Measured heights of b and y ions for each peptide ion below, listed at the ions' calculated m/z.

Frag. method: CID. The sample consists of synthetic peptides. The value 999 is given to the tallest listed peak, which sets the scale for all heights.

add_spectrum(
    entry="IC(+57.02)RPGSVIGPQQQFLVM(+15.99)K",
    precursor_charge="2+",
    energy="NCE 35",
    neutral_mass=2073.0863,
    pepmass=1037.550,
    m_z=np.array([294.148,393.217,430.223,506.301,519.282,583.311,584.297,596.313,647.340,653.369,671.329,702.389,711.370,770.398,774.416,781.428,784.904,883.482,900.993,909.486,940.503,981.008,1134.598,1165.615,1191.619,1293.673,1304.703,1403.771,1421.732,1490.804,1568.800,1644.878,1681.884,1780.953]),
    y=np.array([74,162,384,172,8,16,41,53,47,208,57,41,45,351,21,70,117,999,392,113,298,250,193,168,523,217,171,57,326,6,161,79,292,249]),
    ion=["y2+","y3+","b3+","y4+","b10++","b11++","b5+","y10++","b12++","y5+","b6+","y12++","b13++","b7+","y14++","y6+","b14++","b8+","y16++","y7+","b9+","y17++","y9+","b11+","y10+","b12+","y11+","y12+","b13+","y13+","b14+","y15+","b15+","b16+"]
)

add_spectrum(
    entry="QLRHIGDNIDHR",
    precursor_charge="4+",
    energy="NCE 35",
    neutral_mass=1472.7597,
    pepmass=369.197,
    m_z=np.array([143.073,156.593,175.119,179.108,199.629,214.106,216.803,242.150,268.159,270.648,274.152,276.132,312.167,312.178,313.826,324.701,327.670,349.861,353.211,359.513,385.183,388.204,398.251,410.725,413.694,427.205,449.241,467.746,470.236,524.288,535.310,538.765,540.289,581.802,648.394,650.331,654.332,705.415,769.359,820.442,826.380]),
    y=np.array([3,407,123,1,11,120,3,14,54,119,9,6,999,999,272,79,218,45,54,69,34,16,9,115,387,917,46,918,148,154,131,12,23,122,5,1,12,3,1,1,6]),
    ion=["y3+++","y2++","y1+","b4+++","b3++","y3++","b5+++","b2+","b4++","y4++","b7+++","y7+++","b8+++","y2+","y8+++","b5++","y5++","b9+++","b6++","y9+++","y6++","b10+++","b3+","b7++","y7++","y3+","y11+++","b8++","y8++","b9++","b4+","y9++","y4+","b10++","b5+","b11++","y5+","b6+","y6+","b7+","y7+"]
)

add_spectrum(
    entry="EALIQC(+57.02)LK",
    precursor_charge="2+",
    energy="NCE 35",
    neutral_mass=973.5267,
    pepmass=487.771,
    m_z=np.array([147.113,201.087,260.197,314.171,331.189,387.731,420.228,423.249,427.255,548.286,555.314,661.370,715.344,774.454,828.428,845.491]),
    y=np.array([24,55,28,51,57,192,274,25,65,999,21,250,7,124,26,4]),
    ion=["y1+","b2+","y2+","b3+","y5++","y6++","y3+","y7++","b4+","y4+","b5+","y5+","b6+","y6+","b7+","y7+"]
)

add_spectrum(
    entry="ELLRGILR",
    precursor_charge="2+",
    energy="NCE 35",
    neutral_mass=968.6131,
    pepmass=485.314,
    m_z=np.array([175.119,243.134,256.663,285.174,288.203,307.708,341.716,356.218,364.250,398.258,401.287,420.793,458.309,512.319,569.341,614.410,682.425,727.494,795.509]),
    y=np.array([356,72,2,2,118,49,7,100,68,6,50,999,604,112,30,11,153,15,593]),
    ion=["y1+","b2+","b4++","b5++","y2+","y5++","b6++","b3+","y6++","b7++","y3+","y7++","y4+","b4+","b5+","y5+","b6+","y6+","b7+"]
)

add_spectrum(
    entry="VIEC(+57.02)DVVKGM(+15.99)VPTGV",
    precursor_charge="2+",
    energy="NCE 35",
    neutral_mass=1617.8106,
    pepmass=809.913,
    m_z=np.array([276.155,342.202,373.208,472.250,472.277,500.760,502.233,559.300,574.278,617.260,619.312,623.812,639.315,672.339,676.333,703.836,716.328,722.862,751.373,760.378,804.428,815.397,903.497,943.492,1000.513,1002.565,1117.592,1147.549,1246.617,1277.623,1406.665]),
    y=np.array([12,13,552,111,111,3,18,12,10,40,18,21,16,27,184,100,130,100,59,23,44,68,127,102,13,43,42,187,999,32,13]),
    ion=["y3+","b3+","y4+","b8++","y5+","b9++","b4+","y11++","b10++","b5+","y6+","b11++","y12++","b12++","y7+","y13++","b6+","b13++","b14++","y14++","y8+","b7+","y9+","b8+","b9+","y10+","y11+","b10+","b11+","y12+","y13+"]
)

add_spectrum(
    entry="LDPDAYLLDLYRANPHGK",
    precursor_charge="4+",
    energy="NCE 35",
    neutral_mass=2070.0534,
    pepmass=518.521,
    m_z=np.array([147.113,171.100,204.134,208.447,229.118,260.481,312.167,314.835,326.171,341.193,390.217,390.872,428.567,438.246,441.198,466.261,471.749,512.235,528.291,544.295,552.289,582.637,585.804,623.316,623.326,642.323,642.346,653.330,675.298,698.888,724.875,760.393,779.427,780.420,788.383,815.939,817.415,873.452,901.467,921.979,942.490,962.981,979.492,1016.494,1055.574]),
    y=np.array([1,6,3,8,539,6,21,10,11,10,44,65,261,24,29,152,141,164,157,25,12,62,999,44,44,723,723,84,249,113,91,9,3,30,285,30,13,18,19,2,2,1,1,32,1]),
    ion=["y1+","y3++","y2+","y6+++","b2+","y7+++","y6++","y8+++","b3+","y3+","y7++","y10+++","y11+++","y4+","b4+","y12+++","y8++","b5+","y9++","y14+++","y5+","y15+++","y10++","b16+++","y6+","b17+++","y11++","y17+++","b6+","y12++","b12++","b13++","y7+","y13++","b7+","y14++","b14++","y15++","b8+","y16++","y8+","b17++","y17++","b9+","y9+"]
)

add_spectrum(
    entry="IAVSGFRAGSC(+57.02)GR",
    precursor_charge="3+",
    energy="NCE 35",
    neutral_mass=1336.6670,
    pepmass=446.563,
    m_z=np.array([175.119,185.128,196.589,232.140,240.105,284.197,304.134,366.214,371.229,392.171,401.732,428.250,430.243,455.719,473.759,479.203,484.230,527.746,536.225,553.774,575.319,577.280,582.285,607.262,612.799,731.420,763.363,802.457,859.478]),
    y=np.array([4,122,1,1,6,30,1,6,18,3,4,34,7,20,2,2,122,363,3,2,5,999,4,4,214,1,2,1,1]),
    ion=["y1+","b2+","y3++","y2+","y4++","b3+","y6++","b7++","b4+","y3+","b8++","b5+","b9++","y8++","b10++","y4+","y9++","y10++","y5+","b11++","b6+","y11++","b12++","y6+","y12++","b7+","y7+","b8+","b9+"]
)

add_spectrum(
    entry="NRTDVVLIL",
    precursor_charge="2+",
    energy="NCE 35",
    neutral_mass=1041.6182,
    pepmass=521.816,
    m_z=np.array([245.186,271.151,343.185,358.270,372.199,399.727,456.269,464.795,487.226,556.407,586.294,671.434,685.363,772.482,798.447,911.531,928.583]),
    y=np.array([54,1,1,20,2,125,999,9,1,1,16,1,46,1,211,21,1]),
    ion=["y2+","b2+","b6++","y3+","b3+","b7++","b8++","y8++","b4+","y5+","b5+","y6+","b6+","y7+","b7+","b8+","y8+"]
)

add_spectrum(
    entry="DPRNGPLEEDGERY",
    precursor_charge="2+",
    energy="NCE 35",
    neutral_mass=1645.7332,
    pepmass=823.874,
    m_z=np.array([338.182,369.188,440.220,449.183,467.225,483.231,504.741,524.246,540.253,554.251,562.254,590.765,637.305,639.273,655.286,717.834,733.337,750.389,766.360,879.432,897.358,1008.474,1010.443,1107.495,1123.501,1164.517,1180.523,1278.560,1309.566,1434.661,1465.667]),
    y=np.array([2,1,1,1,1,1,1,20,1,1,1,1,1,3,1,7,5,1,999,1,1,17,1,1,6,1,1,1,1,1,1]),
    ion=["y2+","b3+","b8++","y7++","y3+","b4+","b9++","y4+","b5+","y9++","b10++","b11++","b6+","y5+","b12++","y12++","b13++","b7+","y13++","b8+","y7+","b9+","y8+","y9+","b10+","y10+","b11+","y11+","b12+","y12+","b13+"]
)